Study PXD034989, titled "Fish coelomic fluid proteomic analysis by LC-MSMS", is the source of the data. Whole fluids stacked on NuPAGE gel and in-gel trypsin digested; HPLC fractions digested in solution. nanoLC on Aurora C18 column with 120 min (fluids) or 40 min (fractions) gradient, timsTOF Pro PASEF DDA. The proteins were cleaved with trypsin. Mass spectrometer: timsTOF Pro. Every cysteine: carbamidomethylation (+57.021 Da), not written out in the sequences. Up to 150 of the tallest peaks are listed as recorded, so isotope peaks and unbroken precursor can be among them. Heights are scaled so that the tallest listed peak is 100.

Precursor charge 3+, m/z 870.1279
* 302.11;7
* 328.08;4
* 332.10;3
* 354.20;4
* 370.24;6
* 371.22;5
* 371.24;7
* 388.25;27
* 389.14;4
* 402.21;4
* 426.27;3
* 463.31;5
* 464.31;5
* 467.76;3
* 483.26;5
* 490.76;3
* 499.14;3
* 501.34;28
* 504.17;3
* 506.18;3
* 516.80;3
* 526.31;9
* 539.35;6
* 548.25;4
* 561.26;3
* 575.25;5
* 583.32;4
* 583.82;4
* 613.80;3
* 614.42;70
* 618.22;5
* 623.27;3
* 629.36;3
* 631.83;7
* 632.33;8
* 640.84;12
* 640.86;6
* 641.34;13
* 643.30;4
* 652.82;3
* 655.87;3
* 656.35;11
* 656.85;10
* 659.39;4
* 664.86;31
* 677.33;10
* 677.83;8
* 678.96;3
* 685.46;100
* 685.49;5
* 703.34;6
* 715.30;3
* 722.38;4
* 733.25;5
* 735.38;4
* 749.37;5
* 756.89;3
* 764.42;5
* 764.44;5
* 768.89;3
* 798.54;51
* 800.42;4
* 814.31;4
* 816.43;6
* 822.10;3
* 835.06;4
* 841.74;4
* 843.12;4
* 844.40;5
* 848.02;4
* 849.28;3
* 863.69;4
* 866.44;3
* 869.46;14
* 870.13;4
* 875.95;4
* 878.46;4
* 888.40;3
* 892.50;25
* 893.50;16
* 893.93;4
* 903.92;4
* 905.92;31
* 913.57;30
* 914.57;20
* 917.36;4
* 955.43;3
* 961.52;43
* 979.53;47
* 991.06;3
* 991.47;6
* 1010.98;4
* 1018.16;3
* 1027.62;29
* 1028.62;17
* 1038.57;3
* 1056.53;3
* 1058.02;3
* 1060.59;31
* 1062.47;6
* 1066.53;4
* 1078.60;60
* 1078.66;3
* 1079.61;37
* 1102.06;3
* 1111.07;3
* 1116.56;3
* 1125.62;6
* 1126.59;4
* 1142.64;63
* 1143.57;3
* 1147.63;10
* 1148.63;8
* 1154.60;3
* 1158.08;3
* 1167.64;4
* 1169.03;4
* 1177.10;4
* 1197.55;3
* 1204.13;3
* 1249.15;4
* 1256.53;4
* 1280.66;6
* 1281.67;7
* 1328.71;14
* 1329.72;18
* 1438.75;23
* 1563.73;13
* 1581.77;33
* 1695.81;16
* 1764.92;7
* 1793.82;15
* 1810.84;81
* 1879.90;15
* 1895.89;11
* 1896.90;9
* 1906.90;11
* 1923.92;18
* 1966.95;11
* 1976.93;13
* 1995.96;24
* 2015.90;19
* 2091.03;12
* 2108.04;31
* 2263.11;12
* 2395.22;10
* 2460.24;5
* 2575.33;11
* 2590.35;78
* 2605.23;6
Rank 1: FSDLQLMQM(ox)DSGKLEALAILLQK
ID confidence: doubtful
Also possible: FSDLQLM(ox)QMDSGKLEALAILLQK (doubtful)
Fragment ions for the first candidate: 370.24 [y3-H2O], 388.25 [y3], 501.34 [y4], 614.42 [y5], 685.46 [y6], 798.54 [y7], 870.13 [precursor 3+], 905.92 [b16 2+], 1102.06 [b20-H2O 2+], 1111.07 [b20 2+], 1793.82 [b16-NH3], 1810.84 [b16], 1906.90 [b17-NH3], 1923.92 [b17], 1976.93 [b18-H2O], 2091.03 [b19-NH3], 2108.04 [b19]